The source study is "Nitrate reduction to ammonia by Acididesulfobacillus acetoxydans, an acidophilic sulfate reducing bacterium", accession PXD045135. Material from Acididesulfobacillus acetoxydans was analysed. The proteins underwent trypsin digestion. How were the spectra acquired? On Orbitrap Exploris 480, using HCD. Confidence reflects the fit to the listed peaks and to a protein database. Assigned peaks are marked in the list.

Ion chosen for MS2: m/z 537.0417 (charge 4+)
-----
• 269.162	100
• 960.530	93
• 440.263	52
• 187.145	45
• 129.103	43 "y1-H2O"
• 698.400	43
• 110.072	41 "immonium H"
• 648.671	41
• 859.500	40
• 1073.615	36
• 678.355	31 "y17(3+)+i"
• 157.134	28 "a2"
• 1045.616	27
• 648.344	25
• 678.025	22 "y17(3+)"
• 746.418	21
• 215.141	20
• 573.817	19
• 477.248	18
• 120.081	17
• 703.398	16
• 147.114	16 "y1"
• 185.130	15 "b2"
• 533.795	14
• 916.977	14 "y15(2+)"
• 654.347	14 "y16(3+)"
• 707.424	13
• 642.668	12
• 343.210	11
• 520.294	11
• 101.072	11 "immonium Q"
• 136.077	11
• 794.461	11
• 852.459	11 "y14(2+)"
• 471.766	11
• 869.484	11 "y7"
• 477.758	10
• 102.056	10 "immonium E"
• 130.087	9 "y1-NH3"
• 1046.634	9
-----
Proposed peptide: LAQEEGERLLHLEETLHK, probability 0.90
PTMs: none
Chemical formula: C93H153N27O31
Monoisotopic mass: 2144.1226 Da
Precursor mass error: +7.0 ppm
Matched intensity: 28%
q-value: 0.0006
Measured neutral mass: 2144.138 Da
Residues whose order the peaks leave open: E5-H11, L12-H17
Further peaks fit a co-eluting peptide: TLGRFQLSGIPPAPR, charge 3, m/z 537.31; its peaks: b2 215.14, y3 343.21, y4 440.26, b6 703.40, y7 707.42, y8 794.46, b9 960.53, b10 1073.62